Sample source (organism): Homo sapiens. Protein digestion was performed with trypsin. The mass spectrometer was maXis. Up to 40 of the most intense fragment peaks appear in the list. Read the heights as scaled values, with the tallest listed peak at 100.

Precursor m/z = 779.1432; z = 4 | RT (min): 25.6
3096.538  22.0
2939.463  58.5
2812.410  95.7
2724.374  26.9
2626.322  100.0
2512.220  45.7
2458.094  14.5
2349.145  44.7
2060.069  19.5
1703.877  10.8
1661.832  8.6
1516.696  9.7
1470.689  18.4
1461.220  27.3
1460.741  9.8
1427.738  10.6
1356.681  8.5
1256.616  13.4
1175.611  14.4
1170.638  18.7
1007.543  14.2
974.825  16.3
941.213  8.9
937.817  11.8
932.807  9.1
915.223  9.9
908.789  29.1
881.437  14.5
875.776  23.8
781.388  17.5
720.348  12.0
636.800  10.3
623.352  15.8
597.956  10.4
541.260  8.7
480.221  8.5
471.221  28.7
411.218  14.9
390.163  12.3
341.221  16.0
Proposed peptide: SSQSVLYSSN(deam)NKNYLAWYQQKPGQPPK
Estimated confidence: speculative, 25%
Competing matches: SSQSVLYSSNNKNYLAWYQQKPGQPPK with an M+1 precursor (speculative, 25%); SSQSVLYSSNN(deam)KNYLAWYQQKPGQPPK (speculative, 25%); SSQSVLYSSNNKN(deam)YLAWYQQKPGQPPK (speculative, 25%)
Protein: Immunoglobulin kappa variable 4-1 (IGKV4-1, P06312)
Location: 45-71
Taxon: Homo sapiens
Observed mass: 3112.544 Da
Peaks accounted for (best match): 341.221 [y_3], 390.163 [b_4], 471.221 [b_5-H2O], 623.352 [y_6], 875.776 [y_22+++], 908.789 [y_23+++], 937.817 [y_24+++], 1170.638 [y_10], 1256.616 [y_21++], 1356.681 [y_11], 1427.738 [y_12], 1461.220 [y_25-H2O++], 1703.877 [y_14], 2060.069 [y_17], 2349.145 [y_20], 2512.220 [y_21], 2724.374 [y_23], 2939.463 [y_25]